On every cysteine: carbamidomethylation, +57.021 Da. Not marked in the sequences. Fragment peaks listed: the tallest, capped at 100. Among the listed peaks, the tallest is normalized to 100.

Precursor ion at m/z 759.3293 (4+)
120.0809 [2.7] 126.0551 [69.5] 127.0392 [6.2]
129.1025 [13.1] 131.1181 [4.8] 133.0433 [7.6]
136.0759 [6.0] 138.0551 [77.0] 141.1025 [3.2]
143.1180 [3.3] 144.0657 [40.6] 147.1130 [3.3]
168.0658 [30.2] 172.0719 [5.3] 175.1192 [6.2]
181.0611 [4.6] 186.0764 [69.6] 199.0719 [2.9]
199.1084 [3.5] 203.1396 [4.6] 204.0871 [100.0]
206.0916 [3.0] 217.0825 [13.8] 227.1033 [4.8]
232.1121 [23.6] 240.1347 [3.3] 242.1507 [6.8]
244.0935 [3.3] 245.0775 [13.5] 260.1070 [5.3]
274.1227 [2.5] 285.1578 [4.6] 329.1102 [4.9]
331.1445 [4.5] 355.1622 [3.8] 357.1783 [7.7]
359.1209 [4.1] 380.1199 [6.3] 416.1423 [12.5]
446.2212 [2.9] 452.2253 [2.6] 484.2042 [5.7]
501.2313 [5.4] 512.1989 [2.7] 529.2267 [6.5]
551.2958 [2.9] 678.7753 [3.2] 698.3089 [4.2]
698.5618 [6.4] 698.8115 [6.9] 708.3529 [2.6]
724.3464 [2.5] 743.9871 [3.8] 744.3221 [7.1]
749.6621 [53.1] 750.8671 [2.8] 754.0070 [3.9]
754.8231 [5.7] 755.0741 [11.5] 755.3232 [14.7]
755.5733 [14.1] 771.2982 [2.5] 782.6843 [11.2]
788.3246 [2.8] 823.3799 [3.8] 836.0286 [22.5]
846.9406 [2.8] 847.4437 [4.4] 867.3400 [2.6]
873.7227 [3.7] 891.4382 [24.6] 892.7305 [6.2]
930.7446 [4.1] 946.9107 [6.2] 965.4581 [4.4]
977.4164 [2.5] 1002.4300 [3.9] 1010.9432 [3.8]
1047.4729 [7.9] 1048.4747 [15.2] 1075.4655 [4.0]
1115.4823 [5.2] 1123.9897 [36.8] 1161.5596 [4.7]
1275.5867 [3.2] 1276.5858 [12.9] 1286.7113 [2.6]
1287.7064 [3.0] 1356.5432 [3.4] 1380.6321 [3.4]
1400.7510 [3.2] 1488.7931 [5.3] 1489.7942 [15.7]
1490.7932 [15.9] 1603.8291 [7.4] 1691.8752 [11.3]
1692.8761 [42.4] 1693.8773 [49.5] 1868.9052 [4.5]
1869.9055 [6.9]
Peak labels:
- y1+, 175.1192
- y3+, 452.2253
- y4+, 551.2958
- y7+, 891.4382
- y7++, 446.2212
- y11+, 1380.6321
- y13++, 823.3799
- y15++, 946.9107
- y16++, 1010.9432
- y17++, 1075.4655
- y18++, 1123.9897
- y18+++, 749.6621
- y19+++, 782.6843
- y20+++, 836.0286
- y21+++, 873.7227
- y22+++, 892.7305
- y23+++, 930.7446
- y23++++, 698.3089
- b2+, 245.0775
- b3+, 359.1209
- b4+, 416.1423
- b5+, 529.2267
- b7+, 788.3246
- y10-H2O+, 1275.5867
- y10-NH3+, 1276.5858
- y16-NH3++, 1002.4300
- y18-NH3++, 1115.4823
- b5-NH3+, 512.1989
- b7-NH3+, 771.2982
- a2+, 217.0825
- a5+, 501.2313
- p-H2O++++, 754.8231
- p-NH3++++, 755.0741
- int NGL, 285.1578
- int GLC, 331.1445
- int PEQ, 355.1622
- imm(C(cam)), 133.0433
- imm(Y), 136.0759
- y23++++ M+1, 698.5618
- y23++++ M+2, 698.8115
- p-NH3++++ M+1, 755.3232
- p-NH3++++ M+2, 755.5733
Possible sequences:
1) DENGLCVPEQSCHQSCNKPNEVYNR - 99%
Elemental formula: C121H188N40O46S3; Mass error: +3.9 ppm; Cleavages seen: 15 of 24; Observed mass: 3033.288 Da

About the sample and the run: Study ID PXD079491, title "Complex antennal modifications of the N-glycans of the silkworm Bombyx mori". In terms of species, the sample is from Bombyx mori. Sample details: extract: HILIC glycopeptide enrichment, trypsin in-solution digest. The proteins underwent trypsin digestion. Which instrument and fragmentation? Q Exactive HF and HCD.